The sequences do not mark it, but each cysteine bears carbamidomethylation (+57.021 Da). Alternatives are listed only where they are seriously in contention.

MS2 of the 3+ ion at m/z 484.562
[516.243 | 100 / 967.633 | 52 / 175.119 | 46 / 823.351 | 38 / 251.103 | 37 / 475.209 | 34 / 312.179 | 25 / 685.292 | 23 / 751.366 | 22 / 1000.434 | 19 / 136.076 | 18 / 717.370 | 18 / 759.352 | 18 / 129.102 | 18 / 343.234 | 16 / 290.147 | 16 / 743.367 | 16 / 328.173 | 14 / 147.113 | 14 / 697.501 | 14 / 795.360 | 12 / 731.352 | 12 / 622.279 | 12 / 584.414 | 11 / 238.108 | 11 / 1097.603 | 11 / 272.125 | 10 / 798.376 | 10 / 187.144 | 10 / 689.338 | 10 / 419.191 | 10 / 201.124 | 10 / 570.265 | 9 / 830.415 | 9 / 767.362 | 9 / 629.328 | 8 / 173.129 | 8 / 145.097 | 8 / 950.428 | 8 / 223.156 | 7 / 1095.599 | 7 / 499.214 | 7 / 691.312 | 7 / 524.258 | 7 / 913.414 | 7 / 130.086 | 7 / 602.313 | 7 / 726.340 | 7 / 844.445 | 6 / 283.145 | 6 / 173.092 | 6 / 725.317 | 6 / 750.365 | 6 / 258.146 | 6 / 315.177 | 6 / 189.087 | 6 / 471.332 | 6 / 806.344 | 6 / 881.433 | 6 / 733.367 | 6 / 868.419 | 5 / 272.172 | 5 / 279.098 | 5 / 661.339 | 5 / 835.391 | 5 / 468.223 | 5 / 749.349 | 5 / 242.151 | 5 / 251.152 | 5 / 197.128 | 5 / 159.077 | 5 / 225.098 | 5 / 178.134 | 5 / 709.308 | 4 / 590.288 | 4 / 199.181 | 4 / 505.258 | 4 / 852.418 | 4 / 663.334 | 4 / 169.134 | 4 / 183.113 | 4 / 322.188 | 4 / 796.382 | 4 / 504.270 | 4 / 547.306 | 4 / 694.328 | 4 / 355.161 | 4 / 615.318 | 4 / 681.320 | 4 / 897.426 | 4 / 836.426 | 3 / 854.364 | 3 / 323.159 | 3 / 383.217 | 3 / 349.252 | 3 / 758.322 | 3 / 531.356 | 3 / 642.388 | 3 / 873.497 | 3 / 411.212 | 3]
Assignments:
y1 +R 175.119
y2 +D 290.147
y3 +E 419.191
y4 +P 516.243
y5 +L 629.328
y6 +N 743.367
b3 +RGN 328.173
b4 +M(+15.99) 475.209
b4^2 238.108
b5 +F 622.279
b6 +S 709.308
b6^2 355.161
b7 +N 823.351
y4-NH3 499.214
y6-NH3 726.340
b4-CH4SO 411.212
b7-CH4SO 759.352
a6 681.320
a7 795.360
ID: RGNM(+15.99)FSNLPEDR
Reliability: 0.99
Modifications: oxidation on M4
Chemical formula: C59H94N20O21S
Theoretical neutral mass: 1450.6623 Da
Share of listed intensity explained: 35%
Neutral mass: 1450.664 Da
Residues whose order the peaks leave open: R1-N3
Looks chimeric with: DYTASDLDEEHR [z=3] - b2 279.098, y2 312.179, y4 570.265, y5 685.292, y6 798.376, y8 1000.434

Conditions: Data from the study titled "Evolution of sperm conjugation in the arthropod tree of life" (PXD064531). Experimental condition: organism: Cuerna striata; material: spermatostyles (pooled from several males); extract: SDS-PAGE gel slice, in-gel tryptic digest; fraction: gel slice 2. Protein digestion was performed with trypsin. Instrument for these spectra: Orbitrap Fusion Lumos.